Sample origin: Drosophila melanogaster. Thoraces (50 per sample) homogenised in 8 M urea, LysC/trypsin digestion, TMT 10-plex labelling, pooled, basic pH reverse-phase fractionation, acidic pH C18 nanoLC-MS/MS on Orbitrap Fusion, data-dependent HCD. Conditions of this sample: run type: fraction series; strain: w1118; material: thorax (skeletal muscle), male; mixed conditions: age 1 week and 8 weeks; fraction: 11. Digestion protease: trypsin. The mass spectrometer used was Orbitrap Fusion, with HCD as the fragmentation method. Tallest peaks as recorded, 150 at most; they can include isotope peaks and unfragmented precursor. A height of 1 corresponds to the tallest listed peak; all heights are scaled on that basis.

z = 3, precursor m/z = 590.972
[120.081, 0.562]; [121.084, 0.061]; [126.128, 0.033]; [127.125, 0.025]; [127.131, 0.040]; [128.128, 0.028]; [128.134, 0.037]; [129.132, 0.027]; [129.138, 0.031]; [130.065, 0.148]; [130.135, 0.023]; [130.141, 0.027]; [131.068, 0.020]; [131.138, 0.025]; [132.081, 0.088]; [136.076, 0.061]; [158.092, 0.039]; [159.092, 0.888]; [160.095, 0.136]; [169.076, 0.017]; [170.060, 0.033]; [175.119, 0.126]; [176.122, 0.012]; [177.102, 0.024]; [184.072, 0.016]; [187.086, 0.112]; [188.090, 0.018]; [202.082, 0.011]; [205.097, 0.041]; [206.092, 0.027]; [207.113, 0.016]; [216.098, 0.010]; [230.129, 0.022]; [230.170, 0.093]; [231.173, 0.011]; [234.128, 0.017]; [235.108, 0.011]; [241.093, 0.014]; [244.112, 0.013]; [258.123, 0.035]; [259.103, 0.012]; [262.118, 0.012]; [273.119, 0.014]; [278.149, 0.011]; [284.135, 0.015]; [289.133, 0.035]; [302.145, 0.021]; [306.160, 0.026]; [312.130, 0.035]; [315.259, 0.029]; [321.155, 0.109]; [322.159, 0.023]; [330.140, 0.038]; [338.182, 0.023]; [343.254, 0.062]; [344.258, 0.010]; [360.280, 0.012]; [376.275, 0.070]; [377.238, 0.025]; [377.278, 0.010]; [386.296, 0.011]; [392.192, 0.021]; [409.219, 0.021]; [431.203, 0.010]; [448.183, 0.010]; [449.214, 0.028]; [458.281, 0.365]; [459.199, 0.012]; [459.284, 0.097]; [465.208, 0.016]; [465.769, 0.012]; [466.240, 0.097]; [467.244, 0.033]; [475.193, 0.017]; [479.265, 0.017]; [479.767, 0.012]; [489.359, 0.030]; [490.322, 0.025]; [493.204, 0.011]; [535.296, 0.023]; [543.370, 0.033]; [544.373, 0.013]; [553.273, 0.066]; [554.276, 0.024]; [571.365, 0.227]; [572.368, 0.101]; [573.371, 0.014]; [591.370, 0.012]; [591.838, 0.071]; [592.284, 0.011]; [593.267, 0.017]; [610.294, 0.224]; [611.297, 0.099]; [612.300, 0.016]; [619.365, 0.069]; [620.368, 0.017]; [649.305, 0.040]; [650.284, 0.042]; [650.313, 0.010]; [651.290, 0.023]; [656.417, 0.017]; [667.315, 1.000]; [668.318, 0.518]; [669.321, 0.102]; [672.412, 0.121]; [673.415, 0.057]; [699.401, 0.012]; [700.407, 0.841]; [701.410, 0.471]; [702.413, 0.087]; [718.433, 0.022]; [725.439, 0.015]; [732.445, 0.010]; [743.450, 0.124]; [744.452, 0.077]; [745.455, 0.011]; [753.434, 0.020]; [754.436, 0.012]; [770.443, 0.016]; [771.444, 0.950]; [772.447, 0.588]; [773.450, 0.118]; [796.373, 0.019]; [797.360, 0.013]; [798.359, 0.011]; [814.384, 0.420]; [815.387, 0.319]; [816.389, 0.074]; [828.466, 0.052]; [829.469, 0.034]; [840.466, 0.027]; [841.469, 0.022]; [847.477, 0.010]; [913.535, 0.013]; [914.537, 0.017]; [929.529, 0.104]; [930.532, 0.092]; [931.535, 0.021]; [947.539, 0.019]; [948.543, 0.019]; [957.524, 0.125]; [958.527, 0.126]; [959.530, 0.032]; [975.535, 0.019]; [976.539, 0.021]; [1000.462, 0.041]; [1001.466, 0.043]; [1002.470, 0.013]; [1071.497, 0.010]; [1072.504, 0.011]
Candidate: (+229.16)-LDLEAWFGGSGAYR - 0.99
PTMs: a TMT 6/10/11-plex tag on the N-terminus
Matched intensity: 88%
Bonds covered: 13 of 13
Protein: serine--tRNA ligase (SerRS, Q9VQL1)
Protein positions: 378-391
Protein's organism: Drosophila melanogaster
Observed mass: 1769.894 Da
Residues whose order the peaks leave open: none
Fragment matches:
immonium F	120.08
immonium F M+1	121.08
reporter	126.13
reporter	127.13
reporter	127.13
reporter	128.13
reporter	128.13
reporter	129.13
reporter	129.14
reporter	130.14
reporter	130.14
reporter	131.14
immonium Y	136.08
y1-NH3	158.09
immonium W	159.09
immonium W M+1	160.10
y1	175.12
y1 M+1	176.12
int. FG-CO	177.10
int. GGS-H2O	184.07
int. GGS	202.08
int. FG	205.10
int. AY-CO	207.11
int. SGA	216.10
int. AW-CO	230.13
intact tag	230.17
intact tag M+1	231.17
int. AY	235.11
int. AW	258.12
int. GGSG	259.10
int. FGG	262.12
int. GSGA	273.12
a1	315.26
y2-NH3	321.16
y2-NH3 M+1	322.16
y2	338.18
b1	343.25
b1 M+1	344.26
y3-NH3	392.19
y3	409.22
y4-NH3	449.21
b2	458.28
b2 M+1	459.28
y4	466.24
y4 M+1	467.24
a3	543.37
a3 M+1	544.37
y5	553.27
y5 M+1	554.28
b3	571.37
b3 M+1	572.37
b3 M+2	573.37
y6-NH3	593.27
y6	610.29
y6 M+1	611.30
y6 M+2	612.30
y7-H2O	649.31
y7-NH3	650.28
y7-H2O M+1	650.31
y7-NH3 M+1	651.29
y7	667.32
y7 M+1	668.32
y7 M+2	669.32
a4	672.41
a4 M+1	673.42
b4	700.41
b4 M+1	701.41
b4 M+2	702.41
a5	743.45
a5 M+1	744.45
a5 M+2	745.46
b5-H2O	753.43
b5-H2O M+1	754.44
b5	771.44
b5 M+1	772.45
b5 M+2	773.45
y8-H2O	796.37
y8-NH3	797.36
y8-NH3 M+1	798.36
y8	814.38
y8 M+1	815.39
y8 M+2	816.39
a6	929.53
a6 M+1	930.53
a6 M+2	931.54
b6	957.52
b6 M+1	958.53
b6 M+2	959.53
y9	1000.46
y9 M+1	1001.47
y9 M+2	1002.47
y10	1071.50
y10 M+1	1072.50